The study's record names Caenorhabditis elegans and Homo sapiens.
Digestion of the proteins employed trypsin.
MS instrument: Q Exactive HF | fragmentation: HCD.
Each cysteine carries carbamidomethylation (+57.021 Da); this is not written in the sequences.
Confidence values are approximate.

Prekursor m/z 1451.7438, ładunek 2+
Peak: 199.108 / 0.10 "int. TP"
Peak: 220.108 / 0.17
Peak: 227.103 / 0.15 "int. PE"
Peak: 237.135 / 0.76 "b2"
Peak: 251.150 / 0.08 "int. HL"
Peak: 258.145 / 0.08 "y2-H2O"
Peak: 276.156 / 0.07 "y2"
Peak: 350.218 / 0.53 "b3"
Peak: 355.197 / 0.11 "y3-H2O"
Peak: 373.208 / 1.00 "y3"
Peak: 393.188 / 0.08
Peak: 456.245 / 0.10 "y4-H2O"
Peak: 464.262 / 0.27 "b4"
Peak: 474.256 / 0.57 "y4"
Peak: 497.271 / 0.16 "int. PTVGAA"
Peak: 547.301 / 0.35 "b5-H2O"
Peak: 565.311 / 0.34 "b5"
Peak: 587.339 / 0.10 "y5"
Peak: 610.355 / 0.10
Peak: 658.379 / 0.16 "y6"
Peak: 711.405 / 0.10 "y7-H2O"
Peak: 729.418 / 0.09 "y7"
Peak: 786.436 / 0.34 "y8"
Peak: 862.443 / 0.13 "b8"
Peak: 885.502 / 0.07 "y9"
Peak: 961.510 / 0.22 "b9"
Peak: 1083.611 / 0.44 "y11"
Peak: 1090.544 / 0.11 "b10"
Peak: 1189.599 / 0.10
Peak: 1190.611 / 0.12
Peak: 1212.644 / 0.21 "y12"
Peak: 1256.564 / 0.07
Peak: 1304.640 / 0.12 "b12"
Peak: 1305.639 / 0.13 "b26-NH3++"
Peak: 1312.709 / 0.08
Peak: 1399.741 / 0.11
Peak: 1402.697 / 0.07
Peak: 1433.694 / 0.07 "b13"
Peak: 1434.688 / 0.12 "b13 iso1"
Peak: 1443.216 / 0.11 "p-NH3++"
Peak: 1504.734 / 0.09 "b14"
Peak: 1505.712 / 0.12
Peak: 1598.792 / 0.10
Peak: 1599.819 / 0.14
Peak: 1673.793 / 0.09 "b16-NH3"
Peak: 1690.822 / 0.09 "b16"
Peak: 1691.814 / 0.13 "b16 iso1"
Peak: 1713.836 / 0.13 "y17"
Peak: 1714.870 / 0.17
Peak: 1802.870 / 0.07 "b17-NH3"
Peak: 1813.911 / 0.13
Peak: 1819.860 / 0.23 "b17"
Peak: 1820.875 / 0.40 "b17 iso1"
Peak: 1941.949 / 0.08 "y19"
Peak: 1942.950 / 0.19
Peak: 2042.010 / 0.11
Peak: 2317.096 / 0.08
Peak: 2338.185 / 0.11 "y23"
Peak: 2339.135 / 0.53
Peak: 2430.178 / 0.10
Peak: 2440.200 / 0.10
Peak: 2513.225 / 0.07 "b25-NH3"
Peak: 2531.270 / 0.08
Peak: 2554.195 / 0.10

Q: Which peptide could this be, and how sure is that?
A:
  VHLNTPEAVEVDEASVEPTVGAAITPEK - 0.99

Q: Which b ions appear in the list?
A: b2, b3, b4, b5, b8, b9, b10, b12, b13, b14, b16 and b17.